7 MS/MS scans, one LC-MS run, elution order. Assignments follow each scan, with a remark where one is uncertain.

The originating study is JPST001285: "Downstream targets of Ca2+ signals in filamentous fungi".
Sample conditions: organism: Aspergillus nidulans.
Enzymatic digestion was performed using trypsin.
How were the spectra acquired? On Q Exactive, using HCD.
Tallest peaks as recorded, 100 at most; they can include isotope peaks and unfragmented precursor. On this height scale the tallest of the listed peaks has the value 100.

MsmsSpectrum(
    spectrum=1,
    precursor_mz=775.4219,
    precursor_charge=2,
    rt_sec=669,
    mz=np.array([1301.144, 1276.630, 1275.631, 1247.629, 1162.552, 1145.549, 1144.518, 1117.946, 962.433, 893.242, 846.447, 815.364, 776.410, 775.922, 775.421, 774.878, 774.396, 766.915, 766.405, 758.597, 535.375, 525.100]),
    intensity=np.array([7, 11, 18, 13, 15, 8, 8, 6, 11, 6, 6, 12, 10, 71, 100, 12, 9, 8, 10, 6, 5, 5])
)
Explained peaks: b7 at 815.364, b8 at 962.433, b10 at 1162.552, b11 at 1275.631, b10-18 at 1144.518, p-18^2 at 766.405, p^2 at 775.421, p^2 M+1 at 775.922, b11 M+1 at 1276.630
Interpretation: RTNAENEFVTIKK, probability 80%
Neutral mass: 1548.829 Da

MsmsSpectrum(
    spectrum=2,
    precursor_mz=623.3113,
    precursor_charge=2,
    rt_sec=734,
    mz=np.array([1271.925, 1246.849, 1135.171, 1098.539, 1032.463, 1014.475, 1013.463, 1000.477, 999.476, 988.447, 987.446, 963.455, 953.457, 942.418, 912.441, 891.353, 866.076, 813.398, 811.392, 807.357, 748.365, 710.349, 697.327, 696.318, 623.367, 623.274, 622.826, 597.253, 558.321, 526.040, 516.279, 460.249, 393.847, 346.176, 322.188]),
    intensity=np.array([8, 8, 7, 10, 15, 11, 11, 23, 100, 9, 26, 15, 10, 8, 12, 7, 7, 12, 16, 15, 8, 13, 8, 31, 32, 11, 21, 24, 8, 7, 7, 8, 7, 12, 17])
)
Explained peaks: y4 at 460.249, y6 at 710.349, y7 at 811.392, y8 at 912.441, y9 at 999.476, y10 at 1098.539, y9 M+1 at 1000.477
Interpretation: FVSTTYSGVT[+27.9949]R, probability 80% or FVSTTYS[+27.9949]GVTR, probability 5%
The fragments leave the site open.
Neutral mass: 1244.608 Da

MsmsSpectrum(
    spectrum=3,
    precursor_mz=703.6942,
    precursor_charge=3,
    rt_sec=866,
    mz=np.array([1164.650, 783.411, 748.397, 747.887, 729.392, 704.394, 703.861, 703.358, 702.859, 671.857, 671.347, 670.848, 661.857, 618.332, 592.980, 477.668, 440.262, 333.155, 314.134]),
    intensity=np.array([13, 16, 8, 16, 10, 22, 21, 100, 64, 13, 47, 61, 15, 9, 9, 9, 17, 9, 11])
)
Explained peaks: y4 at 440.262, y7 at 729.392, y11 at 1164.650, y12^2 at 618.332, y13^2 at 661.857, y15^2 at 747.887, y16^2 at 783.411, b3 at 333.155
Interpretation: FANPNAATSAAGIH[+57.0215]FAAPPAR, probability 35%
Neutral mass: 2108.061 Da

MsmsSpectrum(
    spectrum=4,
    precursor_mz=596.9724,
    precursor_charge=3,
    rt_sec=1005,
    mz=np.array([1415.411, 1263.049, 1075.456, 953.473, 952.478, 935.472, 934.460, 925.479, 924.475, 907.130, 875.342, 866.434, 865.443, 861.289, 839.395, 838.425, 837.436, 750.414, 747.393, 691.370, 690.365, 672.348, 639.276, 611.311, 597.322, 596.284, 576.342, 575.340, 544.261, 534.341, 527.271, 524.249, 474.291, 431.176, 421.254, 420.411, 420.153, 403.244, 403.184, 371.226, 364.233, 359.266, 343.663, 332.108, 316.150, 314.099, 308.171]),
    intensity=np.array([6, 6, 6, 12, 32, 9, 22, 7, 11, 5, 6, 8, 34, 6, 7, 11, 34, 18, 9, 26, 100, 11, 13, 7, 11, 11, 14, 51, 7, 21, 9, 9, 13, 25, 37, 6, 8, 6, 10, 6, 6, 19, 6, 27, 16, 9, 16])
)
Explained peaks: y3 at 359.266, y4 at 474.291, y5 at 575.340, y6 at 690.365, y7 at 837.436, y8 at 924.475, y14^2 at 838.425, b3 at 421.254, b4 at 534.341, b6 at 750.414, b7 at 865.443, b8 at 952.478, y6-18 at 672.348, b3-18 at 403.244, b8-18 at 934.460, internal-IH[+57.0215] at 308.171, internal-TDD-18 at 314.099, internal-TDV at 316.150, internal-TDD at 332.108, internal-DTDV at 431.176, internal-H[+57.0215]LTD at 524.249, y5 M+1 at 576.342, y6 M+1 at 691.370, y8 M+1 at 925.479, b8 M+1 at 953.473
Interpretation: IIH[+57.0215]LTDDSFDTDVLK, probability 70%
Neutral mass: 1787.895 Da

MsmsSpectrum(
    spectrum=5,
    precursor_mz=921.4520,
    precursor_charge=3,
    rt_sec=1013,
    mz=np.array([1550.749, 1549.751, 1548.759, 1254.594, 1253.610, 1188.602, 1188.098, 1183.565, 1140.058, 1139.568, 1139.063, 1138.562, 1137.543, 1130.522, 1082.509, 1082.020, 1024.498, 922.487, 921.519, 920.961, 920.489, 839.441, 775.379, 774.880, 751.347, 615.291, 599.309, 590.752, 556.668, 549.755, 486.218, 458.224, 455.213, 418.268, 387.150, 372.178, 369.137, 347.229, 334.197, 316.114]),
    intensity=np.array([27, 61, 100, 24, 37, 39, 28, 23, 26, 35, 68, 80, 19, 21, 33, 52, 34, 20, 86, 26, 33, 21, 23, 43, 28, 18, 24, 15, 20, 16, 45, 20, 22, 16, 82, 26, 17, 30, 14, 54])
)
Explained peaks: y3 at 347.229, y4 at 418.268, y9 at 1024.498, y14 at 1548.759, y14^2 at 774.880, y19^2 at 1082.020, y20^2 at 1138.562, y21^2 at 1188.098, b3 at 316.114, b4 at 387.150, b5 at 486.218, b6 at 599.309, b4-18 at 369.137, a5 at 458.224, internal-IEE at 372.178, y14^2 M+1 at 775.379, y20^2 M+1 at 1139.063, y20^2 M+2 at 1139.568, y21^2 M+1 at 1188.602, y14 M+1 at 1549.751, y14 M+2 at 1550.749
Interpretation: GEEAVIEEIDKPQADIDSQFEATVK at M+1, probability 90%
Intensity explained: 64%
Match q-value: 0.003
Neutral mass: 2761.334 Da (M+1 peak)
Order not fixed by the main ion series: G1-E3, E7-K11, P12-I16, D17-E21, T23-K25

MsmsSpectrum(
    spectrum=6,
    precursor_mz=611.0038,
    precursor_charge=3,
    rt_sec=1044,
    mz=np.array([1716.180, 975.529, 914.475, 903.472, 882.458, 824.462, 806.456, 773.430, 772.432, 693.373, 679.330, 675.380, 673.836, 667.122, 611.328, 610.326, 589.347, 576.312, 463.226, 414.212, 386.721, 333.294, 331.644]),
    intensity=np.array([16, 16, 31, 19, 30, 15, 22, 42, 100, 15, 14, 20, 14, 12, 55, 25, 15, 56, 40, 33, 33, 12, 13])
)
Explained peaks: y4 at 463.226, y5 at 576.312, y6 at 675.380, y7 at 772.432, y7^2 at 386.721, b3 at 414.212, b7 at 824.462, b7-18 at 806.456, y7 M+1 at 773.430
Interpretation: IHYPLISYAPVISSNR at M+1, probability 90%
Intensity explained: 56%
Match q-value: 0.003
Neutral mass: 1829.990 Da (M+1 peak)
Order not fixed by the main ion series: I1-Y3, P4-S7, Y8-A9, S13-R16

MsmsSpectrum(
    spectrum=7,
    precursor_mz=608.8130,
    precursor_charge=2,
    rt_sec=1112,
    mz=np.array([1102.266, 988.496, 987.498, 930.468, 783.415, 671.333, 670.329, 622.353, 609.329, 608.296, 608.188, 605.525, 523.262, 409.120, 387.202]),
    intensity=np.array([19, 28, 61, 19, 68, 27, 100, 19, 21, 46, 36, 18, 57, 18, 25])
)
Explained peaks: y4 at 523.262, y5 at 670.329, y6 at 783.415, y8 at 987.498, y5 M+1 at 671.333, y8 M+1 at 988.496
Interpretation: EVGFLFGQYR at M+1, probability 99%
Intensity explained: 61%
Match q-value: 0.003
Neutral mass: 1215.611 Da (M+1 peak)
Order not fixed by the main ion series: E1-V2, G3-F4, G7-R10